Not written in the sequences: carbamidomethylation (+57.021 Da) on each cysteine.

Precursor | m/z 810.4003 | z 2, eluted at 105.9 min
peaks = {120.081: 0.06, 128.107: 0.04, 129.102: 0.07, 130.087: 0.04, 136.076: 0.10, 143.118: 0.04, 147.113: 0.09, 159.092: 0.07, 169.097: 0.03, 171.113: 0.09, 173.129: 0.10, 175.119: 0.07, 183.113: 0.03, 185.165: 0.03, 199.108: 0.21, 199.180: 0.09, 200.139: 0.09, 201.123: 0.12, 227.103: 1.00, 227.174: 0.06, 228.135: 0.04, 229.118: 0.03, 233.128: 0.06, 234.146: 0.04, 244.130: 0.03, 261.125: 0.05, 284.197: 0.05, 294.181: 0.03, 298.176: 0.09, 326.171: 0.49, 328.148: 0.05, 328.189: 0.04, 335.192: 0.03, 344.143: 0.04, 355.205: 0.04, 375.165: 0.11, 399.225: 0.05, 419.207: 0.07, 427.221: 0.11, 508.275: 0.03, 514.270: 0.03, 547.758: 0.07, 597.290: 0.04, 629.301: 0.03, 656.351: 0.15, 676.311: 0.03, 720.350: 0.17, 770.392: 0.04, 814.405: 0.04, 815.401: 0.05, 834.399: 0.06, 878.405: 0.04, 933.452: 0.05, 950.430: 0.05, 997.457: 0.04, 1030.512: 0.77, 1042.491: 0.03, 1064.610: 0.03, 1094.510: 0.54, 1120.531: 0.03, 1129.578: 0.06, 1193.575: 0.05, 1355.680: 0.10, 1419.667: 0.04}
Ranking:
- VTPEVPYNPGFPM(ox)R - 99%
Theoretical neutral mass: 1618.7814 Da
Precursor error: +2.9 ppm
Backbone bonds with an ion: 9 of 13
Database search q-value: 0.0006
Taxon: Caenorhabditis elegans
Precursor neutral mass: 1618.786 Da
Fragment assignments: 1030.512 y9-64, 1094.510 y9, 326.171 internal PEV, 720.350 y6, 656.351 y6-64, 201.123 b2, 375.165 internal PYN, 427.221 b4, 136.076 imm(Y), 173.129 a2, 1355.680 y12-64, 298.176 b3, 547.758 y9^2+, 175.119 y1, 419.207 y3, 834.399 y7, 120.081 imm(F), 1129.578 y10-64, 328.148 internal TPE, 1193.575 y10, 933.452 y8-64, 399.225 a4, 997.457 y8, 770.392 y7-64, 597.290 y10^2+, 1419.667 y12, 183.113 b2-18, 676.311 internal PYNPGF, 508.275 b5-18

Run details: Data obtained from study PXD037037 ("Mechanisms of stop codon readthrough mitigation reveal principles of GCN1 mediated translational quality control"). Organisms in this study: Caenorhabditis elegans and Homo sapiens. Proteins were proteolysed with trypsin. The measurements used Q Exactive HF as the mass spectrometer and HCD for fragmentation.